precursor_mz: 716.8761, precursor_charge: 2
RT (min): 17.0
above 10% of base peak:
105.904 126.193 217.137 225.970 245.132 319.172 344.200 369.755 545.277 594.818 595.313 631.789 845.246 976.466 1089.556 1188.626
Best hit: MLVIGDKEVESGR
Confidence: 90%
Other contenders: none close
Modifications: none; Formula: C60H105N17O21S; Precursor mass error: -1.1 ppm; Share of listed intensity explained: 76%; Bonds covered: 4 of 12; Organism: Eubacterium maltosivorans; Residues whose order the peaks leave open: M1-L2, G5-E10, S11-R13
Ion assignments: a_2 at 217.137, b_2 at 245.132, y_3 at 319.172, b_3 at 344.200, y_10(2+) at 545.277, y_11(2+) at 594.818, y_9 at 976.466, y_10 at 1089.556, y_11 at 1188.626

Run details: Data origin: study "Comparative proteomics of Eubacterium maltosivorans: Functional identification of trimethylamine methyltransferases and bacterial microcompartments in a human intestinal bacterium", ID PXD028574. The sample derives from Eubacterium maltosivorans. Experimental condition: material: cells; medium: basal medium with 2.5 g/L peptone and 2.5 g/L yeast extract; time: late exponential phase. The proteins underwent trypsin digestion. Instrument = Orbitrap Exploris 480; fragmentation = HCD.